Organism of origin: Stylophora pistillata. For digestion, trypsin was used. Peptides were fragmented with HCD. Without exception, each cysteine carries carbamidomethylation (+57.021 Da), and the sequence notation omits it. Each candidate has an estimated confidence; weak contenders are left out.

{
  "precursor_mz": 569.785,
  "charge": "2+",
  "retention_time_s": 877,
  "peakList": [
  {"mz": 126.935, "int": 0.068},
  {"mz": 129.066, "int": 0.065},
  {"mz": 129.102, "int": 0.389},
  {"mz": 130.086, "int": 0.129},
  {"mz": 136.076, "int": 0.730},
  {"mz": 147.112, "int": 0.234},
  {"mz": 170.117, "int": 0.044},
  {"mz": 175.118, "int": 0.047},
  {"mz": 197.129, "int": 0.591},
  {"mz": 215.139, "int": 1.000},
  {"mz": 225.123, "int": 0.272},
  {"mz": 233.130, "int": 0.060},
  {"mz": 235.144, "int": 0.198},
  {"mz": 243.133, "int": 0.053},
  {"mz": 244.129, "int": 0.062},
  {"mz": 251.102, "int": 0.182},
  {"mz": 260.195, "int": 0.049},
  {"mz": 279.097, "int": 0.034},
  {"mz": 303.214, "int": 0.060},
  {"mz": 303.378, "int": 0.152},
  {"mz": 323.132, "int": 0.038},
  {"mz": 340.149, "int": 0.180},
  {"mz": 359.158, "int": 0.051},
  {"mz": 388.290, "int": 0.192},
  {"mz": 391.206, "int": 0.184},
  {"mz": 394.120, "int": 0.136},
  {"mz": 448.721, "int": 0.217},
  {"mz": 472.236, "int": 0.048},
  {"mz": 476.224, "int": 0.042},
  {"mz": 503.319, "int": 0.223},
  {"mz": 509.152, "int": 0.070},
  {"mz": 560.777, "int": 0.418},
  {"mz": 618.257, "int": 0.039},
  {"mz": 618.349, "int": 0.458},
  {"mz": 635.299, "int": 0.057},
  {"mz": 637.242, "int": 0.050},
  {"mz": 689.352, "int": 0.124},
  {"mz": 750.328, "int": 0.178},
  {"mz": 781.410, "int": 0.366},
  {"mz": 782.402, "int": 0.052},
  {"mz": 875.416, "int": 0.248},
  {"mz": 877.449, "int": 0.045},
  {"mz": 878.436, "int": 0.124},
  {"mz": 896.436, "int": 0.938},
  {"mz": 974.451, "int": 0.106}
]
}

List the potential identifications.
EIDYDDKIK [high]

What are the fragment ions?
215.14 (a2) | 896.44 (y7) | 136.08 (immonium Y) | 618.35 (y5) | 560.78 (precursor-H2O^2) | 129.10 (y1-H2O) | 781.41 (y6) | 225.12 (b2-H2O) | 147.11 (y1) | 503.32 (y4) | 448.72 (y7^2) | 388.29 (y3) | 391.21 (y6^2) | 251.10 (int. DY-CO) | 340.15 (b3-H2O) | 130.09 (y1-NH3) | 878.44 (y7-H2O) | 974.45 (b8-H2O) | 509.15 (int. DYDD) | 244.13 (int. DK) | 243.13 (b2) | 359.16 (int. DDK) | 260.20 (y2) | 472.24 (int. DDKI) | 279.10 (int. DY)

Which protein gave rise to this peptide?
Tropomyosin isoforms a/b/d/f (lev-11, A0A2B4T0Y9), residues 176 to 184.

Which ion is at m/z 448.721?
At m/z 448.721: y7^2, corresponding to the last 7 residues (DYDDKIK), charge 2+.

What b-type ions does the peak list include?
b2.